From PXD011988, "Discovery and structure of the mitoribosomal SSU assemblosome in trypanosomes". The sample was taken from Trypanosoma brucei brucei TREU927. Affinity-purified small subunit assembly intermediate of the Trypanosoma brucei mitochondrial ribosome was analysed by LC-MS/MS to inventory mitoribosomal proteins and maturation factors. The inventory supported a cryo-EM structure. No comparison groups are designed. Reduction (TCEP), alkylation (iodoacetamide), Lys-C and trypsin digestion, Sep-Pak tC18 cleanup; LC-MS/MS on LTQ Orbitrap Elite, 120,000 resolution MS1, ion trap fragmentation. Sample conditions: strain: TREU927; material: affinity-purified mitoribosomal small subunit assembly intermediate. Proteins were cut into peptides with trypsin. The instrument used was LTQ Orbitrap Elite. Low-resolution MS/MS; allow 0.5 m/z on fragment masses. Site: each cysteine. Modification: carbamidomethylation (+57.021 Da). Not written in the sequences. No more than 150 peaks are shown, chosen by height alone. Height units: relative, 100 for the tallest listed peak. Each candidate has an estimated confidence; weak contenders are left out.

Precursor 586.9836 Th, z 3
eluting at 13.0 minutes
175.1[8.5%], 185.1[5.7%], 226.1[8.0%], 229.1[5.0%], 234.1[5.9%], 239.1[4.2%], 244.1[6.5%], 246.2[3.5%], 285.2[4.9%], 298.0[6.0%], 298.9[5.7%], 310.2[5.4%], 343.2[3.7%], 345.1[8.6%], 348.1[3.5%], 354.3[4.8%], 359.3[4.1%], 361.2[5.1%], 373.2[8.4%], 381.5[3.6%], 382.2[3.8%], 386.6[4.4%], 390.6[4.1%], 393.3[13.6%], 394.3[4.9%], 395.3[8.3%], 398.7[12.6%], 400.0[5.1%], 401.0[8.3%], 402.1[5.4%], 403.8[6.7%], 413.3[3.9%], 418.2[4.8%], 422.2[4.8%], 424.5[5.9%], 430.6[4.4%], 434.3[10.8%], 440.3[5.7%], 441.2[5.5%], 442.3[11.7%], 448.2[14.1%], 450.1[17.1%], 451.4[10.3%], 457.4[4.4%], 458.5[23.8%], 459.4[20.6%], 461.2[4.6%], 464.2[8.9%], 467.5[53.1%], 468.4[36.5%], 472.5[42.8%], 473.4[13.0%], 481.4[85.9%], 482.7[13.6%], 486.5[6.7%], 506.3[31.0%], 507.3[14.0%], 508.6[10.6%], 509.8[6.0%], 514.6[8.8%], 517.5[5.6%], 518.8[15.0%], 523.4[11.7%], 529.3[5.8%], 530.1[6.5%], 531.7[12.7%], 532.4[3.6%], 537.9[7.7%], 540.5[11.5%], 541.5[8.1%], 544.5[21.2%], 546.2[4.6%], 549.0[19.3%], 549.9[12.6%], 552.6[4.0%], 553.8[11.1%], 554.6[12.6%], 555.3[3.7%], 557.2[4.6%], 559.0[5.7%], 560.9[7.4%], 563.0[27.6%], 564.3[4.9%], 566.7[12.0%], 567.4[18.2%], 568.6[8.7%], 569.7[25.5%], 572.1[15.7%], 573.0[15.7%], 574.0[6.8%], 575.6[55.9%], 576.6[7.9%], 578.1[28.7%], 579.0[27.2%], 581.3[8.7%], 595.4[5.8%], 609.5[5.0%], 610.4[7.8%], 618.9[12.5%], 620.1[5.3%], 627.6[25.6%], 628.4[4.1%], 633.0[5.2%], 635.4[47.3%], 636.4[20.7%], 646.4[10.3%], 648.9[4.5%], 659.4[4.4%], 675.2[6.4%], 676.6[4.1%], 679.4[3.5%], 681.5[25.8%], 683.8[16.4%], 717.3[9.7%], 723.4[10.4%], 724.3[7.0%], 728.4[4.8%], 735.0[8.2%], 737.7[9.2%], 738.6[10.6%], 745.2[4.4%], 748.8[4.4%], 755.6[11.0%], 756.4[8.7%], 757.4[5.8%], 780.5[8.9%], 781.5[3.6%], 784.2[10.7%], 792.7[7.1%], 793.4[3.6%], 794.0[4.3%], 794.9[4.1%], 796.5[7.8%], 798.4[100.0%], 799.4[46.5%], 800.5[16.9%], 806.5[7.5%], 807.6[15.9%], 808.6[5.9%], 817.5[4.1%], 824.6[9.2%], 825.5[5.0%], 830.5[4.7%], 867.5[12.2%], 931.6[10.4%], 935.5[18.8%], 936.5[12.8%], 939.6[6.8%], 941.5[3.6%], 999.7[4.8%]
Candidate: KRLPNNTHYELFAR
Assignment confidence: almost certain
PTMs: none; Elemental formula: C79H123N25O21; Precursor neutral mass: 1757.929 Da; Stretches of unproven order: K1-R2, P4-N5
Annotated peaks:
mz,ion
798.4,y6
481.4,b8++
575.6,y9++
635.4,y5
799.4,y6 isotope
472.5,b8-H2O++
506.3,y4
563.0,b9++
681.5,y11++
627.6,b10++
636.4,y5 isotope
935.5,y7
683.8,b11++
518.8,y8++
507.3,y4 isotope
393.3,y3
936.5,y7 isotope
723.4,b6
824.6,b7
175.1,y1
825.5,b7 isotope
285.2,b2
394.3,y3 isotope
246.2,y2